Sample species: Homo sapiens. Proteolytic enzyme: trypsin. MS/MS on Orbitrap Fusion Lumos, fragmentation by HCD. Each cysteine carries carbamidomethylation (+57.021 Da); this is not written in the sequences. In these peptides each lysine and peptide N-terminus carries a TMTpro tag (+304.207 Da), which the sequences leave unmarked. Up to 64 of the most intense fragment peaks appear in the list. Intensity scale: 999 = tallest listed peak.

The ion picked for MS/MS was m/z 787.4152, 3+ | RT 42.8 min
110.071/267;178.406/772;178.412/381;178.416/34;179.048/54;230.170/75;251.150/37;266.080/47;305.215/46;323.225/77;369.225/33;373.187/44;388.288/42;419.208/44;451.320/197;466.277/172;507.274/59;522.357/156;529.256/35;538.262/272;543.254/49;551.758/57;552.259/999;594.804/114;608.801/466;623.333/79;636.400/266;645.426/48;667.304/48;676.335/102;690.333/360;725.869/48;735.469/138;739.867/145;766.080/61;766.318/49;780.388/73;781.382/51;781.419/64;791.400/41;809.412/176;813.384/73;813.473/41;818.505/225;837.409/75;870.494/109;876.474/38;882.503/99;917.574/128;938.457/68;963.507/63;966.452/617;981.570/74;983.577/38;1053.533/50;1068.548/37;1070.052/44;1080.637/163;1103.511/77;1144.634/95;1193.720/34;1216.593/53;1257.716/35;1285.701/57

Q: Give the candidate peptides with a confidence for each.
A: SDCLGEHLYVM(ox)VNAK
Reliability: 0.99

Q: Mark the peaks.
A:
552.259: b7(2+)
966.452: b6
608.801: b8(2+)
690.333: b9(2+)
110.071: imm(H)
636.400: y3
818.505: y5-64
451.320: y1
809.412: a5
1080.637: y7-64
522.357: y2
739.867: b10(2+)
735.469: y4
917.574: y6-64
882.503: y5
1144.634: y7
1103.511: b7
837.409: b5
981.570: y6
813.384: b11(2+)
780.388: b4
938.457: a6
766.080: precursor-64(3+)
507.274: b2
1216.593: b8
543.254: b7-18(2+)
667.304: b3
305.215: cleaved tag
251.150: int. HL
1257.716: y8
1193.720: y8-64